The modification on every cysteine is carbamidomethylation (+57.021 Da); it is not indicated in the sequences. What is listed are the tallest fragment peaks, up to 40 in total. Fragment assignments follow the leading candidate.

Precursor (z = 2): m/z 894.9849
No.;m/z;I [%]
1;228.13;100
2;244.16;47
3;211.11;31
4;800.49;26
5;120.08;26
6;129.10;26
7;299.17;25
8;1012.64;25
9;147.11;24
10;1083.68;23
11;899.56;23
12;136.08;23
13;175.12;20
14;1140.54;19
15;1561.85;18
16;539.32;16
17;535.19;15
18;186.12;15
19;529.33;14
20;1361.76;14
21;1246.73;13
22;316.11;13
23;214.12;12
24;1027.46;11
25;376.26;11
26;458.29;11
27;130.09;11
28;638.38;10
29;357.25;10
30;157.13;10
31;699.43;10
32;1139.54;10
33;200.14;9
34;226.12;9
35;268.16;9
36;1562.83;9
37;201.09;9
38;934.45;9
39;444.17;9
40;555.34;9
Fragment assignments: y1 +K 147.11 | y2 +P 244.16 | y3 +L 357.25 | y4 +T 458.29 | y5 +A 529.33 | y7 +AV 699.43 | y8 +T 800.49 | y9 +V 899.56 | y10 +L 1012.64 | y11 +A 1083.68 | y12 +Y 1246.73 | y13 +D 1361.76 | y15 +AE 1561.85 | b2 +VQ 228.13 | b3 +A 299.17 | y1-H2O 129.10 | y1-NH3 130.09 | b2-NH3 211.11 | a2 200.14 | int(AE) 201.09 | int(AED) 316.11 | int(QAED) 444.17 | imm(Y) 136.08
Likeliest peptide: VQAEDYALVTAVATLPK
How sure: confident, 99%
Lower-ranked matches: none
Mods: none; Elemental formula: C81H133N19O26; Share of listed intensity explained: 70%; Cleavages seen: 14 of 16; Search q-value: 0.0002; Protein's organism: Mus musculus; Observed mass: 1787.955 Da; Order not fixed by the main ion series: V1-Q2, A11-V12

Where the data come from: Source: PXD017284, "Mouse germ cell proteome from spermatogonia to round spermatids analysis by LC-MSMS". Sample: Mus musculus. Sample details: material: male germ cells; fraction: fraction 3. Proteins were subjected to digestion with trypsin. MS instrument: Q Exactive HF | fragmentation: HCD.